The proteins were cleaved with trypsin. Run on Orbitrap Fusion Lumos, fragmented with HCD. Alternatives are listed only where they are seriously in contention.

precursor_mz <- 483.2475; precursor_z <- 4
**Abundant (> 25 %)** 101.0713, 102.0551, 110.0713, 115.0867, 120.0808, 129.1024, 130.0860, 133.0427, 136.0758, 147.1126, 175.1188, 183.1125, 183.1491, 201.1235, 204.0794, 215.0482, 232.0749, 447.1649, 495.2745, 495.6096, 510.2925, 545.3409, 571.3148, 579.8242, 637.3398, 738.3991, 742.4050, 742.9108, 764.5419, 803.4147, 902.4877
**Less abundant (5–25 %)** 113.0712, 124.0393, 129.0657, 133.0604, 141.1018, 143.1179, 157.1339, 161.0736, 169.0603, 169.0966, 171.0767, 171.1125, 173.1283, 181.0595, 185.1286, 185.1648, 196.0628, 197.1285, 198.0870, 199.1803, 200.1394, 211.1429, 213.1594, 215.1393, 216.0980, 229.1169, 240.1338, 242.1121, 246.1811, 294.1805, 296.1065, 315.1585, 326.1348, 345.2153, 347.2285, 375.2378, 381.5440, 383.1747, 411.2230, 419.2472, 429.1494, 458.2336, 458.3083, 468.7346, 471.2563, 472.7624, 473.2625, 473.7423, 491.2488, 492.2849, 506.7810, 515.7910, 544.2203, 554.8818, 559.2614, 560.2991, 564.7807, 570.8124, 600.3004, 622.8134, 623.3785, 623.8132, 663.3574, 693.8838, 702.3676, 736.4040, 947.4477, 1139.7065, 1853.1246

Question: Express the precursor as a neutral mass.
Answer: Taking the proton mass 1.00728 off the m/z and then multiplying by 4 gives 1928.961 Da.

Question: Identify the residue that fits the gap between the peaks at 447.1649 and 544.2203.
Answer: The separation is 97.0554, consistent with proline (P) at residue mass 97.0528.

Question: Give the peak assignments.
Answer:
mz,ion
147.11,y1
545.34,y4
803.41,y6
902.49,y7
515.79,y8^2
579.82,y9^2
637.34,y10^2
693.88,y11^2
742.41,y12^2
495.27,y12^3
232.07,b2
447.16,b4
544.22,b5
129.10,y1-H2O
130.09,y1-NH3
200.14,y3-NH3^2
570.81,y9-H2O^2
571.31,y9-NH3^2
429.15,b4-H2O
204.08,a2
471.26,int(DQKV)
101.07,immonium Q
102.06,immonium E
133.04,immonium C(cam)
742.91,y12^2 M+1

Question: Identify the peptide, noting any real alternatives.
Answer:
1. AC(cam)TNPIDQKVEEELRK (confident, 99%)